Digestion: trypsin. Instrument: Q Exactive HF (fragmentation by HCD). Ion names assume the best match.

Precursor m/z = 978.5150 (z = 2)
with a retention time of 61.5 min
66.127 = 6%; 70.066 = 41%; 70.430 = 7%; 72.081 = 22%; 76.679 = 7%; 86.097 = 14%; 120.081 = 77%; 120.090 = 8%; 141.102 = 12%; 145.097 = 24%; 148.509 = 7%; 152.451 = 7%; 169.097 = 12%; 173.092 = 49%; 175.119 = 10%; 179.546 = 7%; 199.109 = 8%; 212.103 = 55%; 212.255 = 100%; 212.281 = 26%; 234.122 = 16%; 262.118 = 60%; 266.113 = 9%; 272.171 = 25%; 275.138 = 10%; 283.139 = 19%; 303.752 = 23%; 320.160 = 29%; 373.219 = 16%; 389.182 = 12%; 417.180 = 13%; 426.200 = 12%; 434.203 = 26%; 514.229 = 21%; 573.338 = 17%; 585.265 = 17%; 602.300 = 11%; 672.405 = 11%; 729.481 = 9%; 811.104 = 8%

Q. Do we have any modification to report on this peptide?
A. No, none.

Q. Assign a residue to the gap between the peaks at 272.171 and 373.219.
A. The distance between the peaks is 101.048, which fits the residue mass of threonine (T), 101.048.

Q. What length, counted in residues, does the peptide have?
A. 19 amino acid residues.

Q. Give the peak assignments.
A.
y1 +R	175.119
y2 +P	272.171
y3 +T	373.219
y5 +SL	573.338
y6 +V	672.405
b2 +TA	173.092
b3 +F	320.160
b4 +N	434.203
b4-17	417.180
b5-17	514.229
b6-17	585.265
a2	145.097
PA-28 internal	141.102
PA internal	169.097
TP internal	199.109
NP internal	212.103
FN-28 internal	234.122
FN internal	262.118
NPA internal	283.139
PNVD internal	426.200
immonium P	70.066
immonium V	72.081
immonium L/I	86.097
immonium F	120.081

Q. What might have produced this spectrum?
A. TAFNPAPNVDSAVVSLTPR [almost certain, 99%]

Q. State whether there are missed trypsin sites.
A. None present.

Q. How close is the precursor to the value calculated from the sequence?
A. Error in ppm: +2.1 (calculated m/z 978.5129).